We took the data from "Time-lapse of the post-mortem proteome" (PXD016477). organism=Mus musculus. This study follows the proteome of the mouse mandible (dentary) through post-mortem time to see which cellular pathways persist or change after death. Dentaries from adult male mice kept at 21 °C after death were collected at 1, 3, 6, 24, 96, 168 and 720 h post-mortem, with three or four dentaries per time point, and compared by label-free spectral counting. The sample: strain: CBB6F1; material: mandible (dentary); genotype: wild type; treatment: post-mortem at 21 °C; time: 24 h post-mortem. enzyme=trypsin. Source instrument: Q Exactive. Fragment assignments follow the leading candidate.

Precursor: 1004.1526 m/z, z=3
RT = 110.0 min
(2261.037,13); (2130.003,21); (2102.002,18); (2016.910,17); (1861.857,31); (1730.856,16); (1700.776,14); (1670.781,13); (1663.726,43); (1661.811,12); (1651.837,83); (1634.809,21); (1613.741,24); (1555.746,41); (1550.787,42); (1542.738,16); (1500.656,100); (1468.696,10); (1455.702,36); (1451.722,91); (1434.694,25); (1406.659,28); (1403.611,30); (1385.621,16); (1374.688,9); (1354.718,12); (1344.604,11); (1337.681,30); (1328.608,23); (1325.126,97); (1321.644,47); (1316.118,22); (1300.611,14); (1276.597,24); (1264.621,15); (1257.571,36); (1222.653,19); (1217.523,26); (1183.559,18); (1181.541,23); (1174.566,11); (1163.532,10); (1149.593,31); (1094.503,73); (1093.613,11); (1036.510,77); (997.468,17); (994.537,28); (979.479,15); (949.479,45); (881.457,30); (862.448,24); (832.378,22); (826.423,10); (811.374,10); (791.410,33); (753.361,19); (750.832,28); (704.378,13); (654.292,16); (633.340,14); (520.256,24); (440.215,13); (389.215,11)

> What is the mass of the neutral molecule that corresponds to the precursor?
By the relation M = (m/z − 1.00728) × 3, M is 3009.436 Da.

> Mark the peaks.
389.215 -> y4; 520.256 -> y5; 633.340 -> y6; 704.378 -> y7; 791.410 -> y8; 862.448 -> y9; 949.479 -> y10; 1036.510 -> y11; 1149.593 -> y12; 1264.621 -> y13; 1321.644 -> y14; 1555.746 -> y16; 1670.781 -> y17; 1183.559 -> y22(2+); 1276.597 -> y23(2+); 1325.126 -> y24(2+); 1406.659 -> y25(2+); 1455.702 -> b11; 1542.738 -> b12; 1861.857 -> b15; 1316.118 -> y24-H2O(2+)

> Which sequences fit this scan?
VVYPWTQRYFDSFGDLSSASAIMGNAK (0.99)

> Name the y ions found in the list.
y4, y5, y6, y7, y8, y9, y10, y11, y12, y13, y14, y16, y17, y22, y23, y24 and y25.